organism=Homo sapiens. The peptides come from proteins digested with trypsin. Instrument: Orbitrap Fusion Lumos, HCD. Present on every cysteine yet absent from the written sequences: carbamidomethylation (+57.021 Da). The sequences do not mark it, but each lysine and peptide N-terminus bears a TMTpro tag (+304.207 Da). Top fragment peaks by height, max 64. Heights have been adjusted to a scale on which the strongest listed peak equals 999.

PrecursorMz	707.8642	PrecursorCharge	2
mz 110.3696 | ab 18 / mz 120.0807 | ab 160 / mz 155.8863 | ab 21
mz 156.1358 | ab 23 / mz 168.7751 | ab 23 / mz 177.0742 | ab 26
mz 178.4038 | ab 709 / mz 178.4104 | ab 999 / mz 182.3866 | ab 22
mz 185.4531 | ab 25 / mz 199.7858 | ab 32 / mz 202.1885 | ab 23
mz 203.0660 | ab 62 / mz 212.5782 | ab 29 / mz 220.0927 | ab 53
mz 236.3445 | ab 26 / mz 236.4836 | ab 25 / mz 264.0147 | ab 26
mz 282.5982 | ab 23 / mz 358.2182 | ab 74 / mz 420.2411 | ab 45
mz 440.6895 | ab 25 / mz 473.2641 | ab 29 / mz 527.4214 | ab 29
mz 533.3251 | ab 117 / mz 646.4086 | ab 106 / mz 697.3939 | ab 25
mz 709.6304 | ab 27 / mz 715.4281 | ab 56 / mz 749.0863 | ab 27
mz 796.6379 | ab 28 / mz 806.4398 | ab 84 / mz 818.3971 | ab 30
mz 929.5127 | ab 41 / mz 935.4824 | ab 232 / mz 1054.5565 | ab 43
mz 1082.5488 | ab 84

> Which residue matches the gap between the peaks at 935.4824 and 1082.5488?
For a gap of 147.0664, the match is phenylalanine (F), with residue mass 147.0684.

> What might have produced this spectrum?
- DILCEFLSN - high

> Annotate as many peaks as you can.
[(120.08, "immonium F"), (203.07, "y2-NH3+"), (220.09, "y2+"), (420.24, "b1+"), (533.33, "b2+"), (646.41, "b3+"), (806.44, "b4+"), (935.48, "b5+"), (1054.56, "a6+"), (1082.55, "b6+")]